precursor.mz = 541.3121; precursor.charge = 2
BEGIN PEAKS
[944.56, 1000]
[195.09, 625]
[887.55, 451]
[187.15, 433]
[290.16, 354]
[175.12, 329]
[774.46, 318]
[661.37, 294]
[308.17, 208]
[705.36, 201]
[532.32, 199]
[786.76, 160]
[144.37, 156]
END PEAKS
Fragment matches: 944.56 y8, 195.09 b2, 887.55 y7, 290.16 b3-18, 175.12 y1, 774.46 y6, 661.37 y5, 308.17 b3, 532.32 prec-18^2
Putative peptide: HGLLEILMR
Confidence in the match: near certain, 99%
Could also be: nothing close
Modifications: none
Formula: C48H84N14O12S
Mass error: -1.6 ppm
Matched intensity: 80%
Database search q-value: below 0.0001
Measured neutral mass: 1080.610 Da
Residues the ladder does not order: E5-M8

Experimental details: Digest: trypsin. Acquisition: HCD on Orbitrap Exploris 480.